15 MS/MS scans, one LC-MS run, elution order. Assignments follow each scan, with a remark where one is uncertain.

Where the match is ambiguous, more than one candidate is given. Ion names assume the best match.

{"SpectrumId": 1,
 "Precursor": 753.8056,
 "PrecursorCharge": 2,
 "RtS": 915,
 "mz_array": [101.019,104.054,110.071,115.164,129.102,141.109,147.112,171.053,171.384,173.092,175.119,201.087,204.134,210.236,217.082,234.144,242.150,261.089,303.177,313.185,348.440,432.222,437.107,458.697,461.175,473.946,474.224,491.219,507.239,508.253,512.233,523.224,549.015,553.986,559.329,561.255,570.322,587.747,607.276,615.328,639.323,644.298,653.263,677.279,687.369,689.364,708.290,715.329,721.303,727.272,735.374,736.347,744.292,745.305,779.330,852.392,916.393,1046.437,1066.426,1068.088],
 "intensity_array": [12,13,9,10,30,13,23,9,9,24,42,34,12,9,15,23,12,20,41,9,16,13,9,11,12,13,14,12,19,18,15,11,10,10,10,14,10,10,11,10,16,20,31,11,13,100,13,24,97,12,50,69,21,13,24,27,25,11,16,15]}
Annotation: 175.119 is y1+ +R; 303.177 is y2+ +Q; 432.222 is y3+ +E; 561.255 is y4+ +E; 708.290 is y5+ +M(+15.99); 779.330 is y6+ +A; 916.393 is y7+ +H; 458.697 is y7++; 523.224 is y8++ +E; 587.747 is y9++ +E; 653.263 is y10++ +M; 201.087 is b2+ +AE; 461.175 is b4+ +ME; 727.272 is b6+ +EH; 644.298 is y5-CH4SO+; 852.392 is y7-CH4SO+; 491.219 is y8-CH4SO++; 173.092 is a2+; 721.303 is precursor-CH4SO++; 744.292 is precursor-H2O++; 104.054 is Imm-M; 110.071 is Imm-H
ID: AEMEEHAM(+15.99)EEQR as its M+1 isotope
Chance of being right: 99%
Modifications: oxidation on M8 | Intensity explained: 42% | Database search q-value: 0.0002 | Protein match: ABC-type xenobiotic transporter (AXG93_2550s1470, A0A176VLG8) | Protein positions: 1506-1517 | Observed mass: 1505.597 Da (M+1 peak) | Order not shown by the fragments: A1-E2

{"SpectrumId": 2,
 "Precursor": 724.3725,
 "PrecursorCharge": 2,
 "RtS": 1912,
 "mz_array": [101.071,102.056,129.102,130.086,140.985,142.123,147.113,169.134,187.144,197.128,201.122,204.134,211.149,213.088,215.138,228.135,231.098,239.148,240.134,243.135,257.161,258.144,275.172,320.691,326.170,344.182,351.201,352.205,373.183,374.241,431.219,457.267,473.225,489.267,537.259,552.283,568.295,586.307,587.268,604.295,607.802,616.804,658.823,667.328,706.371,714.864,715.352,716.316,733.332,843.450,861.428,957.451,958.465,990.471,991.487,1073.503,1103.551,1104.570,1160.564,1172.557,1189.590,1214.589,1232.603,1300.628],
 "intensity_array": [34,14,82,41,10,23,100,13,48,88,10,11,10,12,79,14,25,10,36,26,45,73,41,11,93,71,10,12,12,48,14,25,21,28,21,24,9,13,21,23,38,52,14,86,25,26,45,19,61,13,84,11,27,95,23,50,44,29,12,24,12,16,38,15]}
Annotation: 147.113 is y1+ +K; 275.172 is y2+ +Q; 374.241 is y3+ +V; 489.267 is y4+ +D; 604.295 is y5+ +D; 733.332 is y6+ +E; 861.428 is y7+ +K; 431.219 is y7++; 990.471 is y8+ +E; 1103.551 is y9+ +L; 552.283 is y9++; 1232.603 is y10+ +E; 616.804 is y10++; 667.328 is y11++ +T; 215.138 is b2+ +LT; 344.182 is b3+ +E; 457.267 is b4+ +L; 586.307 is b5+ +E; 843.450 is b7+ +KE; 958.465 is b8+ +D; 1073.503 is b9+ +D; 537.259 is b9++; 1172.557 is b10+ +V; 1300.628 is b11+ +Q; 129.102 is y1-H2O+; 130.086 is y1-NH3+; 257.161 is y2-H2O+; 258.144 is y2-NH3+; 587.268 is y5-NH3+; 716.316 is y6-NH3+; 1214.589 is y10-H2O+; 607.802 is y10-H2O++; 658.823 is y11-NH3++; 197.128 is b2-H2O+; 326.170 is b3-H2O+; 568.295 is b5-H2O+; 187.144 is a2+; 714.864 is precursor-H2O++; 715.352 is precursor-NH3++; 213.088 is internal TE-H2O; 228.135 is internal VQ; 231.098 is internal TE; 243.135 is internal EL; 473.225 is internal TELE; 101.071 is Imm-Q; 102.056 is Imm-E
ID: LTELEKEDDVQK as its M+1 isotope
Chance of being right: 99%
Modifications: none | Intensity explained: 87% | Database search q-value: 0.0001 | Protein match: Autophagy-related protein 16 domain-containing protein (AXG93_4201s1020, A0A176WBJ5) | Protein positions: 106-117 | Observed mass: 1446.730 Da (M+1 peak) | Order not shown by the fragments: none

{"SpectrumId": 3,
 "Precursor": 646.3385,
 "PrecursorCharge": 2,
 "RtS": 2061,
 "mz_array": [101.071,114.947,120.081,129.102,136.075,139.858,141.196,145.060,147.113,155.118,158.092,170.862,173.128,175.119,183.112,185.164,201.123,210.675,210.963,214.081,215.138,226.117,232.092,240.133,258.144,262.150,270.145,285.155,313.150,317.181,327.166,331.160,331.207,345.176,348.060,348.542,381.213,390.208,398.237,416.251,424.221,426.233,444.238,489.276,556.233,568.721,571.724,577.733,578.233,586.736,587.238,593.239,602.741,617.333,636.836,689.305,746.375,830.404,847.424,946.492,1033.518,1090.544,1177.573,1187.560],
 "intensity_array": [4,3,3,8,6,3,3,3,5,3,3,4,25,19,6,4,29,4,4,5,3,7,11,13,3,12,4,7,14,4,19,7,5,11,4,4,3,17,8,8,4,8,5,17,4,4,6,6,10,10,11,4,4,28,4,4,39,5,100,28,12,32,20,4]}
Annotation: 175.119 is y1+ +R; 262.150 is y2+ +S; 390.208 is y3+ +Q; 489.276 is y4+ +V; 617.333 is y5+ +Q; 746.375 is y6+ +E; 847.424 is y7+ +T; 946.492 is y8+ +V; 1033.518 is y9+ +S; 1090.544 is y10+ +G; 1177.573 is y11+ +S; 201.123 is b2+ +LS; 258.144 is b3+ +G; 345.176 is b4+ +S; 444.238 is b5+ +V; 158.092 is y1-NH3+; 830.404 is y7-NH3+; 183.112 is b2-H2O+; 240.133 is b3-H2O+; 327.166 is b4-H2O+; 426.233 is b5-H2O+; 173.128 is a2+; 317.181 is a4+; 416.251 is a5+; 145.060 is internal SG; 214.081 is internal SGS-H2O; 232.092 is internal SGS; 331.160 is internal SGSV; 101.071 is Imm-Q
ID: LSGSVTEQVQSR as its M+1 isotope
Chance of being right: 99%
Modifications: none | Intensity explained: 73% | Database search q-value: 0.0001 | Protein match: Peptidase S49 domain-containing protein (AXG93_458s1030, A0A176VXB6) | Protein positions: 306-317 | Observed mass: 1290.662 Da (M+1 peak) | Order not shown by the fragments: none

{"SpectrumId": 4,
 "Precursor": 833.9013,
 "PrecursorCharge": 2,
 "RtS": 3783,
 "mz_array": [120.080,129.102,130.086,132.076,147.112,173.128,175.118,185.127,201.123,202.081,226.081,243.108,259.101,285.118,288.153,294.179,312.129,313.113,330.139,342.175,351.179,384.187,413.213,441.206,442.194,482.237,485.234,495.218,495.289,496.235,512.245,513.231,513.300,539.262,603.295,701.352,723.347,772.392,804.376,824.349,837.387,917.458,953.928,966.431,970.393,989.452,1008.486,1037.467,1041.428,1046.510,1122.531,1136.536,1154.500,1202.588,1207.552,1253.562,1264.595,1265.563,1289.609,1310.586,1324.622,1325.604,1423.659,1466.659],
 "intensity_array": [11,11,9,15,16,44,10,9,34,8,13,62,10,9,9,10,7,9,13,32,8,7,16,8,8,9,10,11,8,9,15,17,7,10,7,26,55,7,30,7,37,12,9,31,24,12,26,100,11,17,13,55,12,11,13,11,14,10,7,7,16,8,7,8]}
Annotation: 147.112 is y1+ +K; 294.179 is y2+ +F; 482.237 is y4+ +GM; 539.262 is y5+ +G; 723.347 is y7+ +PS; 837.387 is y8+ +N; 966.431 is y9+ +E; 1037.467 is y10+ +A; 1136.536 is y11+ +V; 1264.595 is y13+ +GA; 201.123 is b2+ +SL; 288.153 is b3+ +S; 129.102 is y1-H2O+; 130.086 is y1-NH3+; 384.187 is b4-H2O+; 441.206 is b5-H2O+; 442.194 is b5-NH3+; 512.245 is b6-H2O+; 513.231 is b6-NH3+; 173.128 is a2+; 202.081 is internal SN; 243.108 is internal NGA; 259.101 is internal SNG; 330.139 is internal SNGA; 342.175 is internal NGAV; 120.080 is Imm-F
ID: SLSNGAVAENPSGGMFK as its M+1 isotope
Chance of being right: 99%
Modifications: none | Intensity explained: 58% | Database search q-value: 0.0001 | Protein match: Photolyase/cryptochrome alpha/beta domain-containing protein (AXG93_473s1220, A0A176W3P9) | Protein positions: 243-259 | Observed mass: 1665.788 Da (M+1 peak) | Order not shown by the fragments: S1-L2, G5-A6, P11-S12, G14-M15

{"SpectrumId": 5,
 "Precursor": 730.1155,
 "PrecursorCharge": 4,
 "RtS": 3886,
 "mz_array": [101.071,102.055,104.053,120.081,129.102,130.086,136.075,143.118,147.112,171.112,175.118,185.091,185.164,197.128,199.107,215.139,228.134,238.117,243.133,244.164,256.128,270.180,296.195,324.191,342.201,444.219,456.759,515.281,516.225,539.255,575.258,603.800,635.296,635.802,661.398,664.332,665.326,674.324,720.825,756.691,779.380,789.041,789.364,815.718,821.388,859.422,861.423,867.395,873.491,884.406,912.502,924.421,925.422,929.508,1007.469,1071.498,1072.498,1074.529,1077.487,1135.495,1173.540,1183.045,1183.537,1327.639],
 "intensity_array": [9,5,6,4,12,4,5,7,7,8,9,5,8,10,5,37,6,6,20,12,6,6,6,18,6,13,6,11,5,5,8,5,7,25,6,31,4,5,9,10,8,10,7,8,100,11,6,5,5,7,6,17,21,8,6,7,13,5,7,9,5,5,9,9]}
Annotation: 147.112 is y1+ +K; 244.164 is y2+ +P; 515.281 is y5+ +PSS; 664.332 is y12++; 779.380 is y14++ +TE; 756.691 is y20+++; 1183.045 is y21++ +P; 789.041 is y21+++; 821.388 is y22+++ +P; 243.133 is b2+ +EI; 342.201 is b3+ +V; 129.102 is y1-H2O+; 130.086 is y1-NH3+; 324.191 is b3-H2O+; 102.055 is a1+; 215.139 is a2+; 185.091 is internal PS; 197.128 is internal VP; 1183.537 is y21++ M+1
ID: EIVLPPHEEESVTEPETEKEVPSSPK as its M+1 isotope
Chance of being right: 90%
Modifications: none | Intensity explained: 48% | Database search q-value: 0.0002 | Protein match: Uncharacterized protein (MARPO_0081s0068, A0A2R6WKH0) | Observed mass: 2916.433 Da (M+1 peak) | Order not shown by the fragments: E1-I2, H7-V12, T13-E14, P15-V21, P22-S24

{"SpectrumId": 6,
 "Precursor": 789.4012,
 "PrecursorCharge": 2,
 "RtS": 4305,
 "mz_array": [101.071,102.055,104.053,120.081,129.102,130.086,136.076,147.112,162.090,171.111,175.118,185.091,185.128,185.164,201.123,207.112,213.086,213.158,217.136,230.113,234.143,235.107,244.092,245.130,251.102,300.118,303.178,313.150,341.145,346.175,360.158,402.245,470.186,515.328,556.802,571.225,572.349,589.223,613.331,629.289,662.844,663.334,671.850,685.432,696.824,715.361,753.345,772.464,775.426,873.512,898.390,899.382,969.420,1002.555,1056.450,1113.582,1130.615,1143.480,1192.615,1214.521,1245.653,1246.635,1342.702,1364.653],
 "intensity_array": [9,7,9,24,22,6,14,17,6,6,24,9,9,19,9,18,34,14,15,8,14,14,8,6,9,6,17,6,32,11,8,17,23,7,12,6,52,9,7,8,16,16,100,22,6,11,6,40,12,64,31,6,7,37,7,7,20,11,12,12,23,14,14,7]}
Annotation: 175.118 is y1+ +R; 303.178 is y2+ +Q; 402.245 is y3+ +V; 515.328 is y4+ +L; 572.349 is y5+ +G; 685.432 is y6+ +L; 772.464 is y7+ +S; 873.512 is y8+ +T; 1002.555 is y9+ +E; 1130.615 is y10+ +Q; 1245.653 is y11+ +D; 1342.702 is y12+ +P; 671.850 is y12++; 715.361 is y13++ +S; 235.107 is b2+ +FS; 1113.582 is y10-NH3+; 556.802 is y10-H2O++; 662.844 is y12-H2O++; 663.334 is y12-NH3++; 207.112 is a2+; 171.111 is internal LG; 185.091 is internal SP; 185.164 is internal LV-CO; 201.123 is internal SL; 213.086 is internal PD; 213.158 is internal LV; 244.092 is internal DQ; 300.118 is internal SPD; 341.145 is internal PDQ; 470.186 is internal PDQE; 101.071 is Imm-Q; 102.055 is Imm-E; 120.081 is Imm-F
ID: FSPDQETSLGLVQR as its M+1 isotope
Chance of being right: 99%
Modifications: none | Intensity explained: 69% | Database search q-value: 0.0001 | Observed mass: 1576.788 Da (M+1 peak) | Order not shown by the fragments: none

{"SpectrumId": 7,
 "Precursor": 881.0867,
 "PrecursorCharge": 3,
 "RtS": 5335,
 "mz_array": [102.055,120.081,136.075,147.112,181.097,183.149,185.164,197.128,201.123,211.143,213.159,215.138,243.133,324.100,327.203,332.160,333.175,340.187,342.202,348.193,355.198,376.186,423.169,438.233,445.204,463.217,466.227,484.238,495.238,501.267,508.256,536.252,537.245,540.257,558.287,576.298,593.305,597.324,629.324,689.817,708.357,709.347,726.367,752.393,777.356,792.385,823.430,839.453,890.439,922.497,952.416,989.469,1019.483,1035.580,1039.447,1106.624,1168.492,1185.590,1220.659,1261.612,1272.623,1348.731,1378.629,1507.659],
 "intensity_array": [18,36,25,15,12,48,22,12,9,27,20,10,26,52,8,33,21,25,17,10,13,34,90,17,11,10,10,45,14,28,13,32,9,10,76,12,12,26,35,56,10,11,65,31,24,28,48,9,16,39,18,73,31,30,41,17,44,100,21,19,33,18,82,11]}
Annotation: 147.112 is y1+ +K; 333.175 is y3+ +GE; 501.267 is y5+ +PA; 558.287 is y6+ +G; 629.324 is y7+ +A; 792.385 is y8+ +Y; 952.416 is y9+ +C(+57.02); 1039.447 is y10+ +S; 1168.492 is y11+ +E; 1378.629 is y13+ +PI; 689.817 is y13++; 1507.659 is y14+ +E; 324.100 is b2+ +YC(+57.02); 423.169 is b3+ +V; 536.252 is b4+ +I; 777.356 is b7+ +PSG; 890.439 is b8+ +L; 1019.483 is b9+ +E; 1261.612 is b11+ +LE; 484.238 is y5-NH3+; 508.256 is a4+; 183.149 is internal IP-CO; 185.164 is internal VI-CO; 211.143 is internal IP; 213.159 is internal VI; 215.138 is internal LE-CO; 243.133 is internal LE; 340.187 is internal LEP; 355.198 is internal IPSG; 597.324 is internal PSGLEL; 102.055 is Imm-E; 136.075 is Imm-Y
ID: YC(+57.02)VIPSGLELEPIESC(+57.02)YAGPAGEK as its M+2 isotope
Chance of being right: 99%
Modifications: carbamidomethylation on C2 and carbamidomethylation on C16 | Intensity explained: 57% | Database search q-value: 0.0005 | Protein match: Gamma-interferon-inducible lysosomal thiol reductase (AXG93_4139s1100, A0A176VQE1) | Protein positions: 135-158 | Observed mass: 2640.238 Da (M+2 peak) | Order not shown by the fragments: Y1-C2, P5-G7, P12-I13, P20-A21, G22-E23

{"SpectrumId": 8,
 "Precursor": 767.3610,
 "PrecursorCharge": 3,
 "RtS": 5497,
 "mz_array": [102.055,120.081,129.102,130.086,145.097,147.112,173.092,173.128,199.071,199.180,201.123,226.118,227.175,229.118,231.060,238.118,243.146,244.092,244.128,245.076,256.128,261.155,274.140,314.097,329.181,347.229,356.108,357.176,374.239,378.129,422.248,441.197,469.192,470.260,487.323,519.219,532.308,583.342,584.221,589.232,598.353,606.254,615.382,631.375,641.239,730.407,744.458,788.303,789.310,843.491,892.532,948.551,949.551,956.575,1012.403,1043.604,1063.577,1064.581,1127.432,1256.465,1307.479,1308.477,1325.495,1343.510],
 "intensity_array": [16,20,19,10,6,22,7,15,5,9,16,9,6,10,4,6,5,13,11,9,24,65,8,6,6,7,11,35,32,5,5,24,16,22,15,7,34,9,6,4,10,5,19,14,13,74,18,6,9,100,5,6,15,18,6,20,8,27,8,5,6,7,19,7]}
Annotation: 147.112 is y1+ +K; 261.155 is y2+ +N; 374.239 is y3+ +I; 487.323 is y4+ +L; 615.382 is y5+ +Q; 730.407 is y6+ +D; 843.491 is y7+ +I; 422.248 is y7++; 956.575 is y8+ +I; 1043.604 is y9+ +S; 173.092 is b2+ +AT; 274.140 is b3+ +T; 519.219 is b5+ +MN; 606.254 is b6+ +S; 1012.403 is b10+; 1127.432 is b11+ +D; 1256.465 is b12+ +E; 1343.510 is b13+ +S; 129.102 is y1-H2O+; 130.086 is y1-NH3+; 243.146 is y2-H2O+; 244.128 is y2-NH3+; 598.353 is y5-NH3+; 256.128 is b3-H2O+; 589.232 is b6-NH3+; 1325.495 is b13-H2O+; 145.097 is a2+; 173.128 is internal SI-CO; 199.180 is internal II-CO; 201.123 is internal SI; 227.175 is internal II; 229.118 is internal ID; 231.060 is internal DD; 244.092 is internal DQ; 245.076 is internal DE; 357.176 is internal IDQ; 378.129 is internal FDD; 470.260 is internal IIDQ; 102.055 is Imm-E; 120.081 is Imm-F
ID: ATTMNSGSFDDESIIDQLINK as its M+1 isotope
Chance of being right: 99%
Modifications: none | Intensity explained: 72% | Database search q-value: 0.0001 | Protein match: E1 ubiquitin-activating enzyme (AXG93_421s1070, A0A176VKI0) | Protein positions: 817-837 | Observed mass: 2299.061 Da (M+1 peak) | Order not shown by the fragments: A1-T2, M4-N5, G7-D10

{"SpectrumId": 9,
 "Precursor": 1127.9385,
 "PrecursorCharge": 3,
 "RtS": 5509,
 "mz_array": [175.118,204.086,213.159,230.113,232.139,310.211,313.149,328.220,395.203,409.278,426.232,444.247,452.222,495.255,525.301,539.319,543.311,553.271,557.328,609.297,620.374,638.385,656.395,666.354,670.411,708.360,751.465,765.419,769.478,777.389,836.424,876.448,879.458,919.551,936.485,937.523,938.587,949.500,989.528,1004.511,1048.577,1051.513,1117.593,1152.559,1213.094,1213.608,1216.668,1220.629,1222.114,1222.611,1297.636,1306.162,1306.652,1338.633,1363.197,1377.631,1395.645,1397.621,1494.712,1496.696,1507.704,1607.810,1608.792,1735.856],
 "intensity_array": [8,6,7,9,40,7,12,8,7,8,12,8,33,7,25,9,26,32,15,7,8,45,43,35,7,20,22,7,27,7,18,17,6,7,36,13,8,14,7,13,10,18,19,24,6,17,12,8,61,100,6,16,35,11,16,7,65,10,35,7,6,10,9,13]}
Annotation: 175.118 is y1+ +R; 232.139 is y2+ +G; 395.203 is y3+ +Y; 452.222 is y4+ +G; 553.271 is y5+ +T; 666.354 is y6+ +L; 765.419 is y7+ +V; 879.458 is y8+ +N; 936.485 is y9+ +G; 1051.513 is y10+ +D; 1152.559 is y11+ +T; 1338.633 is y13+ +DA; 1395.645 is y14+ +G; 1494.712 is y15+ +V; 1735.856 is y17+ +QI; 1222.114 is y24++; 1306.162 is y26++ +PA; 213.159 is b2+ +IV; 543.311 is b5+ +TQT; 656.395 is b6+ +I; 769.478 is b7+ +L; 1377.631 is y14-H2O+; 1213.094 is y24-H2O++; 1297.636 is y26-NH3++; 525.301 is b5-H2O+; 638.385 is b6-H2O+; 751.465 is b7-H2O+; 919.551 is b9-H2O+; 230.113 is internal TQ; 310.211 is internal TIL-H2O; 328.220 is internal TIL; 495.255 is internal PPSVN; 609.297 is internal PPSVNN; 1222.611 is y24++ M+1
ID: IVTQTILPAPPSVNNVQIVGDATDGNVLTGYGR as its M+2 isotope
Chance of being right: 95%
Modifications: none | Intensity explained: 69% | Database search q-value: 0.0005 | Protein match: Ig-like domain-containing protein (MARPO_0023s0068, A0A2R6XCJ3) | Protein positions: 861-893 | Observed mass: 3380.794 Da (M+2 peak) | Order not shown by the fragments: I1-V2, T3-T5, P8-A9, P10-V16, Q17-I18, D21-A22

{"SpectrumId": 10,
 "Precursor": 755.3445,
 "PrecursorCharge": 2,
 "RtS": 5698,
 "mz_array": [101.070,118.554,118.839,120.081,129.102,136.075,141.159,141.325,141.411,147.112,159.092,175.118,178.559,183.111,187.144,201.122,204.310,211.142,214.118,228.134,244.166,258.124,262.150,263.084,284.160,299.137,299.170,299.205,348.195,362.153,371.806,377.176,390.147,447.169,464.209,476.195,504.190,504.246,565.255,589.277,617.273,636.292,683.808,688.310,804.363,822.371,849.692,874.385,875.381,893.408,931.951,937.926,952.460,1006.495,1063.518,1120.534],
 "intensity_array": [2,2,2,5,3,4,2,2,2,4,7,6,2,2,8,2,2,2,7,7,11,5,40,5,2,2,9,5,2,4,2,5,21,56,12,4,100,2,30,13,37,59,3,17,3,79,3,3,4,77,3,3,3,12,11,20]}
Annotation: 175.118 is y1+ +R; 262.150 is y2+ +S; 377.176 is y3+ +D; 464.209 is y4+ +S; 565.255 is y5+ +T; 636.292 is y6+ +A; 822.371 is y7+ +W; 893.408 is y8+ +A; 1006.495 is y9+ +L; 1063.518 is y10+ +G; 1120.534 is y11+ +G; 390.147 is b3+ +C(+39.99)FV; 447.169 is b4+ +G; 504.190 is b5+ +G; 617.273 is b6+ +L; 688.310 is b7+ +A; 874.385 is b8+ +W; 804.363 is y7-H2O+; 263.084 is a2+; 362.153 is a3+; 476.195 is a5+; 589.277 is a6+; 214.118 is internal VGG; 228.134 is internal GGL; 258.124 is internal AW; 299.170 is internal GGLA; 120.081 is Imm-F; 159.092 is Imm-W
ID: C(+39.99)FVGGLAWATSDSR
Chance of being right: 70%
Alternatives: something else (prob. 30%)
Observed mass: 1508.674 Da

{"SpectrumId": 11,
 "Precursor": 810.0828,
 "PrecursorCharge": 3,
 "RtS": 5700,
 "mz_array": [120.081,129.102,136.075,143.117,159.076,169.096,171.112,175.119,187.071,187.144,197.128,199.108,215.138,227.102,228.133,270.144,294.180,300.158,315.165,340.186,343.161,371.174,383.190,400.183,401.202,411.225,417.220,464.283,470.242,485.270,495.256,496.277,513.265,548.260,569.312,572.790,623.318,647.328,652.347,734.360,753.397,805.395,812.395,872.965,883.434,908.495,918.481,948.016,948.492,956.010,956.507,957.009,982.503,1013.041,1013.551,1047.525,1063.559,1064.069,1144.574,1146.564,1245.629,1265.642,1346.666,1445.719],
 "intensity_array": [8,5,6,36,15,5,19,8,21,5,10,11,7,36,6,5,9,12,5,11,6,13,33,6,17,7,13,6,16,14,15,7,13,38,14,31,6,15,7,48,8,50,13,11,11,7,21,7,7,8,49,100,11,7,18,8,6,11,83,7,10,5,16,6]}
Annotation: 175.119 is y1+ +R; 417.220 is y3+ +NQ; 548.260 is y4+ +M; 647.328 is y5+ +V; 734.360 is y6+ +S; 805.395 is y7+ +A; 918.481 is y8+ +I; 1047.525 is y9+ +E; 1144.574 is y10+ +P; 572.790 is y10++; 1245.629 is y11+ +T; 623.318 is y11++; 1346.666 is y12+ +T; 171.112 is b2+ +GI; 228.133 is b3+ +G; 343.161 is b4+ +N(+0.98); 400.183 is b5+ +G; 513.265 is b6+ +L; 812.395 is b9+ +PMA; 883.434 is b10+ +A; 982.503 is b11+ +V; 495.256 is b6-H2O+; 1063.559 is b12-H2O+; 1265.642 is b14-H2O+; 143.117 is a2+; 315.165 is a4+; 485.270 is a6+; 159.076 is internal AS; 199.108 is internal TP; 227.102 is internal PE; 340.186 is internal PEI; 371.174 is internal PMAA; 383.190 is internal N(+0.98)GLP; 401.202 is internal EIAS; 411.225 is internal PEIA; 470.242 is internal PMAAV; 569.312 is internal PMAAVV
ID: GIGN(+0.98)GLPMAAVVTTPEIASVMNQR as its M+1 isotope
Chance of being right: 90%
Modifications: deamidation on N4 | Intensity explained: 66% | Protein match: alanine--glyoxylate transaminase (AXG93_3337s1000, A0A176W3M4) | Protein positions: 331-354 | Observed mass: 2427.227 Da (M+1 peak) | Order not shown by the fragments: G1-I2, P7-A9, N22-Q23

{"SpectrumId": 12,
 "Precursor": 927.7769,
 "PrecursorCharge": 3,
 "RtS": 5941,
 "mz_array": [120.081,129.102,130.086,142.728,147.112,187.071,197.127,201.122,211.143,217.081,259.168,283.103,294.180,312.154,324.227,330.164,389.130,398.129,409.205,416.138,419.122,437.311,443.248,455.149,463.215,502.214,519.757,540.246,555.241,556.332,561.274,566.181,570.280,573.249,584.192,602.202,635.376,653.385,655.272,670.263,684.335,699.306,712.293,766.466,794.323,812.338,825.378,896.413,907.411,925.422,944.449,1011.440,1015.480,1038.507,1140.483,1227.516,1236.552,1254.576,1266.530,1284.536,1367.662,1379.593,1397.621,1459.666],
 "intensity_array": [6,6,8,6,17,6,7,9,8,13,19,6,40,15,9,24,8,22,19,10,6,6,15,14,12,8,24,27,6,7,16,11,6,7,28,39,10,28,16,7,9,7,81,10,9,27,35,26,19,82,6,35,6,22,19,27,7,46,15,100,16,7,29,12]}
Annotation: 147.112 is y1+ +K; 294.180 is y2+ +F; 409.205 is y3+ +D; 540.246 is y4+ +M; 655.272 is y5+ +D; 712.293 is y6+ +G; 825.378 is y7+ +L; 896.413 is y8+ +A; 1011.440 is y9+ +D; 1140.483 is y10+ +E; 1227.516 is y11+ +S; 1284.536 is y12+ +G; 1397.621 is y13+ +L; 187.071 is b2+ +EG; 416.138 is b5+ +GGD; 602.202 is b7+ +GE; 129.102 is y1-H2O+; 130.086 is y1-NH3+; 1266.530 is y12-H2O+; 283.103 is b4-H2O+; 398.129 is b5-H2O+; 455.149 is b6-H2O+; 584.192 is b7-H2O+; 217.081 is internal TD; 312.154 is internal LTD-H2O; 330.164 is internal LTD; 389.130 is internal GSED; 419.122 is internal GDMD; 443.248 is internal ILTD; 120.081 is Imm-F
ID: EGGGDGEP(+15.99)LILTDILGSEDALGDMDFK as its M+1 isotope
Chance of being right: 90%
Modifications: oxidation on P8 | Intensity explained: 59% | Observed mass: 2780.309 Da (M+1 peak) | Order not shown by the fragments: E1-G2, G3-D5, G6-E7, P8-I14

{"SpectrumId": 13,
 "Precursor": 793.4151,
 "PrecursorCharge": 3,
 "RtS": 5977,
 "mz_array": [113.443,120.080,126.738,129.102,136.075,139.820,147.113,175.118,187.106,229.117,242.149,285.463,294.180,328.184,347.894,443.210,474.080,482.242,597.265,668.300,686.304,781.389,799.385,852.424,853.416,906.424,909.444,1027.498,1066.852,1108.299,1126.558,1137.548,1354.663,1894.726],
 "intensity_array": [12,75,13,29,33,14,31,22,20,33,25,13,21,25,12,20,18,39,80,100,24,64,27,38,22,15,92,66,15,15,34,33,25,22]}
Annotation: 147.113 is y1+ +K; 294.180 is y2+ +F; 482.242 is y4+ +GM; 597.265 is y5+ +N(+0.98); 668.300 is y6+ +A; 781.389 is y7+ +I; 852.424 is y8+ +A; 909.444 is y9+ +G; 1137.548 is y11+ +DL; 242.149 is b3+ +AGL; 686.304 is b7+; 799.385 is b8+ +L; 1027.498 is b10+ +LD; 1126.558 is b11+ +V; 1354.663 is b13+ +LD; 129.102 is y1-H2O+; 229.117 is internal DL; 328.184 is internal LDV; 443.210 is internal DVLD; 120.080 is Imm-F
ID: AGLSQNDLLDVLDLGAIAN(+0.98)GMFK as its M+2 isotope
Chance of being right: 90%
Modifications: deamidation on N19 | Intensity explained: 78% | Protein match: 6-phosphogluconate dehydrogenase NADP-binding domain-containing protein (AXG93_2175s1280, A0A176W809) | Protein positions: 197-219 | Observed mass: 2377.223 Da (M+2 peak) | Order not shown by the fragments: A1-L3, S4-D7, L9-D10, G20-M21

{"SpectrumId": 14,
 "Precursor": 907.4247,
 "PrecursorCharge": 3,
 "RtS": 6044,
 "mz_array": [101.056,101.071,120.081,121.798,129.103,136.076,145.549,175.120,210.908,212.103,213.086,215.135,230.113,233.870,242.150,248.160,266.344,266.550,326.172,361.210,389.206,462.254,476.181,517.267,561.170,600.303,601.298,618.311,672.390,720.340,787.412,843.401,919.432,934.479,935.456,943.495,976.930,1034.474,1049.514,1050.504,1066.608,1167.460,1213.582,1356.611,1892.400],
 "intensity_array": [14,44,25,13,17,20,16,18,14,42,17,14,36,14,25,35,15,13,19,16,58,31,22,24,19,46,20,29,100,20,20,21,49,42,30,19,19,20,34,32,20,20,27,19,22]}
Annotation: 248.160 is y2+ +TK; 462.254 is y4+ +DV; 672.390 is y6+ +PL; 787.412 is y7+ +D; 934.479 is y8+ +F; 919.432 is y16++; 976.930 is y17++ +D; 1049.514 is b9+; 129.103 is y1-H2O+; 326.172 is internal DPL; 101.071 is Imm-Q; 120.081 is Imm-F; 136.076 is Imm-Y
ID: LYIQTM(+15.99)DPATQNNYDFDPLDVTK as its M+2 isotope
Chance of being right: 85%
Alternatives: something else (prob. 15%)
Modifications: oxidation on M6 | Intensity explained: 38% | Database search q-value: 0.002 | Observed mass: 2719.252 Da (M+2 peak) | Order not shown by the fragments: L1-M6, P8-A9, T10-D15, P18-L19, D20-V21, T22-K23

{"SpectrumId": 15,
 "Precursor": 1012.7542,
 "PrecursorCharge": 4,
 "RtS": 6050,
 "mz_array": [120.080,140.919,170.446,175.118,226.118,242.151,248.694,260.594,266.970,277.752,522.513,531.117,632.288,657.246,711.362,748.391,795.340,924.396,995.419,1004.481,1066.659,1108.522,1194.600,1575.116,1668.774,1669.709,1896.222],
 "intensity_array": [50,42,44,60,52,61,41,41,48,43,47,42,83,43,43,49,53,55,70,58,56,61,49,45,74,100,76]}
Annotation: 175.118 is y1+ +R; 632.288 is y4+ +FM(+15.99)Y; 795.340 is y5+ +Y; 924.396 is y6+ +E; 995.419 is y7+ +A; 1108.522 is y8+ +L; 1668.774 is y14+; 242.151 is b3+ +GAL; 748.391 is b7+; 120.080 is Imm-F
ID: GALEYTIVVAETANSPATLQYLAPYTGAALAEYFM(+15.99)YR as its M+3 isotope
Chance of being right: 55%
Alternatives: GALEYTIVVAETAN(+0.98)SPATLQYLAPYTGAALAEYFM(+15.99)YR as its M+2 isotope (prob. 25%); GALEYTIVVAETANSPATLQ(+0.98)YLAPYTGAALAEYFM(+15.99)YR as its M+2 isotope (prob. 5%)
Observed mass: 4046.988 Da (M+3 peak)

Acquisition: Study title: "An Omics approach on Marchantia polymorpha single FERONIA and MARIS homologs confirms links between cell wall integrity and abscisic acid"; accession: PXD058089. Species sampled: Marchantia polymorpha. Sample conditions: run type: fraction series; material: thallus with rhizoids; pooled conditions: Tak-1, Tak-2, Mpfer-1, Mpmri-1; extract: strong cation exchange fractionation; fraction: SCX fraction 5. Protein cleavage by trypsin. Measured on Q Exactive Plus (HCD).